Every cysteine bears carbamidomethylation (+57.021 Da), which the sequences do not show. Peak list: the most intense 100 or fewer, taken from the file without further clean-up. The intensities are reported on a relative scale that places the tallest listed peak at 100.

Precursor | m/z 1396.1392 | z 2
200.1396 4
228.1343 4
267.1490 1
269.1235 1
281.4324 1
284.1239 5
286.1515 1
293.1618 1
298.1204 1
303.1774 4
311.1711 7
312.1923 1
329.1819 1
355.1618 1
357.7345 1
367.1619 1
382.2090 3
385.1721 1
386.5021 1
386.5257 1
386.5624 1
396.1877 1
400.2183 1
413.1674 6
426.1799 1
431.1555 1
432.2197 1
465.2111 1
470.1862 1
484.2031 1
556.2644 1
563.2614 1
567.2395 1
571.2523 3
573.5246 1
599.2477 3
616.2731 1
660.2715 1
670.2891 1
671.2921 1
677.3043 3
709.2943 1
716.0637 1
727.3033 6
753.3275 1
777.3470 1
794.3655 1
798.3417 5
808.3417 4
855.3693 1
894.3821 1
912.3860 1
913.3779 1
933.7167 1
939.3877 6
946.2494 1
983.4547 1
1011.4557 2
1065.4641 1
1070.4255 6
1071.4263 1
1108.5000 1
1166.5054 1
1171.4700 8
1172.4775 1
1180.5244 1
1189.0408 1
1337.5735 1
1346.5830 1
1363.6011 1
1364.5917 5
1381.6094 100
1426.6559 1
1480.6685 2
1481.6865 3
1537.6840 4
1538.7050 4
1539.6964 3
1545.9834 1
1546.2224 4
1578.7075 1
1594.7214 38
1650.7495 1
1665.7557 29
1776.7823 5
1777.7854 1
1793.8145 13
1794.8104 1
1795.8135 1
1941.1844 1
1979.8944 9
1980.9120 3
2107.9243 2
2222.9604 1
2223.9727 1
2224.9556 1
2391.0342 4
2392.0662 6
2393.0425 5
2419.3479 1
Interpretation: NLTAPADEWQAGGVPLTMMMNMEQR
Match probability: 99%
Chemical formula: C117H187N33O38S4 | Calculated mass: 2790.2598 Da | Error: +1.5 ppm | Observed mass: 2790.264 Da | Order not shown by the fragments: N1-L2, P5-E8, P15-L16, Q24-R25
Peak annotations: 1381.6094 -> y11; 1594.7214 -> y14; 1665.7557 -> y15; 1793.8145 -> y16; 1979.8944 -> y17; 1171.4700 -> y9; 311.1711 -> b3-H2O; 939.3877 -> y7; 1070.4255 -> y8; 727.3033 -> internal PADEWQ; 413.1674 -> internal PADE; 284.1239 -> internal PAD; 1776.7823 -> y16-NH3; 1364.5917 -> y11-NH3; 808.3417 -> y6; 228.1343 -> b2; 303.1774 -> y2; 200.1396 -> a2; 1980.9120 -> y17 iso1; 599.2477 -> internal PADEW; 677.3043 -> y5; 382.2090 -> b4-H2O; 1480.6685 -> y12; 563.2614 -> y4; 794.3655 -> b8-H2O; 1363.6011 -> y11-H2O; 329.1819 -> b3; 1108.5000 -> b10-H2O; 431.1555 -> internal DEW; 432.2197 -> y3; 1777.7854 -> y16-NH3 iso1; 1180.5244 -> b11-NH3; 1172.4775 -> y9 iso1; 660.2715 -> y5-NH3; 355.1618 -> internal APAD; 312.1923 -> internal PLT; 1794.8104 -> y16 iso1; 1071.4263 -> y8 iso1; 400.2183 -> b4; 286.1515 -> y2-NH3

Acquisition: Sample details: organism: Treponema phagedenis; material: cell pellet. Cleavage enzyme: trypsin. Spectra were acquired on Q Exactive.